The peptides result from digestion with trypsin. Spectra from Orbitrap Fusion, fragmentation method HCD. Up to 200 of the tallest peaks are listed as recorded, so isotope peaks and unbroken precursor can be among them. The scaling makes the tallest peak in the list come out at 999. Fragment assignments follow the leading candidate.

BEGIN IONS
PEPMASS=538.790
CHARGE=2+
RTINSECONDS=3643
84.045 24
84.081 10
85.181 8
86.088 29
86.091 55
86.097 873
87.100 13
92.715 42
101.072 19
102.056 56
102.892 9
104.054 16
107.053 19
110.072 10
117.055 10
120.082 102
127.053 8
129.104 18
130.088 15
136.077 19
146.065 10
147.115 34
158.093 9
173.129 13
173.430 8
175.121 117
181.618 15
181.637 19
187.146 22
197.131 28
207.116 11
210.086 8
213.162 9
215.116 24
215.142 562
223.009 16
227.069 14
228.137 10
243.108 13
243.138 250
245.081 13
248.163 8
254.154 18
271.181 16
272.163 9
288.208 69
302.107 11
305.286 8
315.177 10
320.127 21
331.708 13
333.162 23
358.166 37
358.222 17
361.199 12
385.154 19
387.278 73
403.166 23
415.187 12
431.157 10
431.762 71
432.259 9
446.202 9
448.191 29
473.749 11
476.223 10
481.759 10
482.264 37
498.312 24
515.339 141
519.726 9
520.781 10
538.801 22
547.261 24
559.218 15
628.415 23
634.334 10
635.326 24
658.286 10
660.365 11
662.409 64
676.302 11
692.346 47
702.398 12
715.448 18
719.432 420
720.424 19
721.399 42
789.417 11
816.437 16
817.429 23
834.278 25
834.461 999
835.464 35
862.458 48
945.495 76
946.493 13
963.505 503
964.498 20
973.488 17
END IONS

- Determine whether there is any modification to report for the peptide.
  Nope.

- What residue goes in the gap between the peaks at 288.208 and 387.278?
  Delta = 99.070; match: valine (V) (residue mass 99.068).

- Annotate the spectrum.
  175.12 y1, 288.21 y2, 387.28 y3, 515.34 y4, 662.41 y5, 331.71 y5^2+, 719.43 y6, 834.46 y7, 963.51 y8, 243.14 b2, 358.17 b3, 415.19 b4, 158.09 y1-NH3, 271.18 y2-NH3, 498.31 y4-NH3, 702.40 y6-NH3, 817.43 y7-NH3, 945.50 y8-H2O, 215.14 a2, 538.80 precursor^2+, 213.16 internal VI, 227.07 internal ED-H2O, 228.14 internal QV, 245.08 internal ED, 320.13 internal DGF, 333.16 internal GFQ, 448.19 internal DGFQ, 84.05 imm. E-H2O, 86.10 imm. L/I, 101.07 imm. Q, 102.06 imm. E, 120.08 imm. F, 87.10 imm. L/I isotope, 835.46 y7 isotope, 946.49 y8-H2O isotope

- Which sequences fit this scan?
    IEDGFQVIR - secure, 99%

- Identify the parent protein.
  Aldehyde dehydrogenase family 3 member I1, chloroplastic (ALDH3I1, Q8W033), residues 424 to 432 (other genes whose proteins hold it: 3).

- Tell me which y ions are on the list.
  y1, y2, y3, y4, y5, y6, y7 and y8.